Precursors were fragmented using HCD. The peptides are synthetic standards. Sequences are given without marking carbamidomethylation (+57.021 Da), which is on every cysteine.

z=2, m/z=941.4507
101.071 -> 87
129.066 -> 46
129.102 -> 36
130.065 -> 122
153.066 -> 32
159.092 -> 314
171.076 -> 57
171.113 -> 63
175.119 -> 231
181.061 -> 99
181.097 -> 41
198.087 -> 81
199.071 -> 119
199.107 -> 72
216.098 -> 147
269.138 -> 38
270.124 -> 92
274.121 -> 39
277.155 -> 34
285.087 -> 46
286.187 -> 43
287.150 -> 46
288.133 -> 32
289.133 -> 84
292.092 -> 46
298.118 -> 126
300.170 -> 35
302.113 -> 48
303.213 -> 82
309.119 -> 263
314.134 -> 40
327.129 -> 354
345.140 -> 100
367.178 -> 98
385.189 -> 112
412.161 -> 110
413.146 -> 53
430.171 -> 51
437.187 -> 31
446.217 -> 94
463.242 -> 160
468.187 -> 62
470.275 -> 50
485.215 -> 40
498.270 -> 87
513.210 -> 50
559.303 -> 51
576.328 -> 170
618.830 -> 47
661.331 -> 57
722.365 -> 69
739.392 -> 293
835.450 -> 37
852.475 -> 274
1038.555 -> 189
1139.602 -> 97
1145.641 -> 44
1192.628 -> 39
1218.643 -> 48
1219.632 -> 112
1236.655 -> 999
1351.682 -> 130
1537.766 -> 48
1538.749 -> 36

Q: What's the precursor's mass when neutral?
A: 1880.887 Da, from (m/z − 1.00728) × 2.

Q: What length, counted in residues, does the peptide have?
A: The peptide is 14 residues long.

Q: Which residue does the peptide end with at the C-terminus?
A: Arginine (R)

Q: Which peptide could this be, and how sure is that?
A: {"ESQWDPTWLYLCKR": "99%"}

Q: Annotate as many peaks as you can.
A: y_1 +R (175.12); y_2 +K (303.21); y_3 +C (463.24); y_4 +L (576.33); y_5 +Y (739.39); y_6 +L (852.48); y_7 +W (1038.56); y_8 +T (1139.60); y_9 +P (1236.66); y_9^2 (618.83); y_10 +D (1351.68); y_11 +W (1537.77); b_3 +ESQ (345.14); y_2-NH3 (286.19); y_3-NH3 (446.22); y_4-NH3 (559.30); y_5-NH3 (722.37); y_6-NH3 (835.45); y_9-H2O (1218.64); y_9-NH3 (1219.63); b_2-H2O (199.07); b_3-H2O (327.13); b_4-H2O (513.21); internal PT-CO (171.11); internal PT-H2O (181.10); internal SQ-H2O (198.09); internal PT (199.11); internal SQ (216.10); internal TW-H2O (270.12); internal LC (274.12); internal LY (277.16); internal TW (288.13); internal CK (289.13); internal WL (300.17); internal WD (302.11); internal DPT (314.13); internal PTW-H2O (367.18); internal PTW (385.19); internal QWD (430.17); internal YLC (437.19); internal PTWL (498.27); internal PTWLY (661.33); imm Q (101.07); imm W (159.09)

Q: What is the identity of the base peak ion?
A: The identity of the m/z 1236.655 peak is y_9: the last 9 residues (PTWLYLCKR), charge 1+.